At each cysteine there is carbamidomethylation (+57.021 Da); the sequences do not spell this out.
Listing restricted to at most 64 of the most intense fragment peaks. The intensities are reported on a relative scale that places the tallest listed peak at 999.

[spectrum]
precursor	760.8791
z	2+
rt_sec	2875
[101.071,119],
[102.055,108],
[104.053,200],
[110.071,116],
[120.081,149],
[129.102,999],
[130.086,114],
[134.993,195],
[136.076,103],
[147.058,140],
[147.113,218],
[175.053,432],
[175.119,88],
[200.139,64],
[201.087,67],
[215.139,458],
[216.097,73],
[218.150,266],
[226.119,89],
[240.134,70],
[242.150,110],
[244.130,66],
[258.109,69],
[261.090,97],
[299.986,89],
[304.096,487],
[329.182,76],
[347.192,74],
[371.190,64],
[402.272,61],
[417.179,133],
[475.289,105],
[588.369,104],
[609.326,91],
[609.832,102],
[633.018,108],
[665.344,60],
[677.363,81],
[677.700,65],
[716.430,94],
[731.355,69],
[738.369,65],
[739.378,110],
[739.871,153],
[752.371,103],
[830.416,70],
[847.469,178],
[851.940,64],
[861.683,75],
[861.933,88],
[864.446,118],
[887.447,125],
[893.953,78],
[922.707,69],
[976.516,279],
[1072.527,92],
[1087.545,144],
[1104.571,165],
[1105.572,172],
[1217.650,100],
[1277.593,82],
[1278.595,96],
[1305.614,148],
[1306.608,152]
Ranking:
  (carb)-MELQEMQLKEAK 50%
  (carb)-MEIQEMQLKEAK 50%
I/L variants: identical fragment masses.
Observed mass: 1519.744 Da
Peaks accounted for (best match):
147.113  y1
218.150  y2
347.192  y3
475.289  y4
588.369  y5
716.430  y6
847.469  y7
976.516  y8
1104.571  y9
1217.650  y10
609.326  y10 2+
175.053  b1
304.096  b2
417.179  b3
129.102  y1-H2O
130.086  y1-NH3
200.139  y2-H2O
329.182  y3-H2O
1087.545  y9-NH3
665.344  y11-NH3 2+
147.058  a1
371.190  internal ELQ
101.071  imm(Q)
102.055  imm(E)
104.053  imm(M)
609.832  y10 2+ M+1
1105.572  y9 M+1

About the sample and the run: The sample material stems from Homo sapiens. The sample: run type: fraction series; material: ureter tissue; clinical group: healthy; extract: whole tissue protein extract, OFFGel isoelectric focusing prefractionation, tryptic digest; method: Q Exactive, 120 min reversed-phase gradient, DDA; fraction: OFFGel fraction 2. Proteolysis: trypsin. The method of fragmentation was HCD.